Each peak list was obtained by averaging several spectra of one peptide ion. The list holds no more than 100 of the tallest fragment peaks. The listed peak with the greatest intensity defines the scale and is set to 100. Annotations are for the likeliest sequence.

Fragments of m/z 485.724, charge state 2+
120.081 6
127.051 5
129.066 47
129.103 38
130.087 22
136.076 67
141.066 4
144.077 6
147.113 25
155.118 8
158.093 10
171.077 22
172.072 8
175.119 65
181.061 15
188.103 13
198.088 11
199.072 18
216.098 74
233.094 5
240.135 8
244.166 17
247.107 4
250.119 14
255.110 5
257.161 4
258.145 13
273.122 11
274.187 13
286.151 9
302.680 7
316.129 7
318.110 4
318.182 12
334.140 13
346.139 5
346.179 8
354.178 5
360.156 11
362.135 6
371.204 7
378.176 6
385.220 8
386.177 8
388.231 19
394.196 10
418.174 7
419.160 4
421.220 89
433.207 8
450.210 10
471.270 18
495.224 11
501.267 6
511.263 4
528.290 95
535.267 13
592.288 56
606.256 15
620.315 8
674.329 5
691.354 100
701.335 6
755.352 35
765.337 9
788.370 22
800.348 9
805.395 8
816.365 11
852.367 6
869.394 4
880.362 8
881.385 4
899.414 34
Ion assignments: 175.119 y1 +R; 274.187 y2 +V; 388.231 y3 +N; 535.267 y4 +M[+15.9949]; 592.288 y5 +G; 755.352 y6 +Y; 378.176 y6^2+; 869.394 y7 +N; 216.098 b2 +TN; 158.093 y1-NH3; 257.161 y2-NH3; 371.204 y3-NH3; 471.270 y4-CH4SO; 528.290 y5-CH4SO; 691.354 y6-CH4SO; 346.179 y6-CH4SO^2+; 805.395 y7-CH4SO; 852.367 y7-NH3; 198.088 b2-H2O; 199.072 b2-NH3; 362.135 b3-NH3; 418.174 b4-H2O; 419.160 b4-NH3; 188.103 a2; 136.076 immonium Y
Interpretation: TNYGM[+15.9949]NVR (almost certain, 99%)
Calculated monoisotopic mass: 969.4338 Da; Bond coverage: 7 of 7

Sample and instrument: The biological material was derived from Escherichia coli. The peptide ions were fragmented by HCD.